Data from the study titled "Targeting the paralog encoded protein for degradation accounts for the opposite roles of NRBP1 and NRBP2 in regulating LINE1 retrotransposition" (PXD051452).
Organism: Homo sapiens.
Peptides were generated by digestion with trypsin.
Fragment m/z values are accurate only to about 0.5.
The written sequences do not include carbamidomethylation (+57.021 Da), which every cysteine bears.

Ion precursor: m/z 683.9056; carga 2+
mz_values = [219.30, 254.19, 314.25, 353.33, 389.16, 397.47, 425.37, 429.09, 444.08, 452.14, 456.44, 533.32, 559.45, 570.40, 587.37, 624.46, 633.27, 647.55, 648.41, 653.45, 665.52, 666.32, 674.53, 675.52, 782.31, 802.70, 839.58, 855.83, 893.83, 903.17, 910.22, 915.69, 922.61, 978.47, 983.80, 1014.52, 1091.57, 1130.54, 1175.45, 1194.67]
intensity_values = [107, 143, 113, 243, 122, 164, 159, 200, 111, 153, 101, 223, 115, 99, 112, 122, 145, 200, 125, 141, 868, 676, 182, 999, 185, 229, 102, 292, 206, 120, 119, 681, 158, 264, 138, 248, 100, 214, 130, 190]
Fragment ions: [(389.16, "y3"), (559.45, "y5"), (802.70, "y7"), (915.69, "y8"), (1014.52, "y9"), (353.33, "b4"), (452.14, "b5"), (978.47, "b10"), (1091.57, "b11"), (254.19, "a3")]
Best match: (+26.02)-VVGAVIDQGLITR
Conf.: 0.85
Other contenders: something unlisted - 0.15
Matched intensity: 26%
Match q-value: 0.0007
Species: Homo sapiens
Neutral mass: 1365.797 Da
Order not fixed by the main ion series: V1-A4, D7-Q8, G9-L10, T12-R13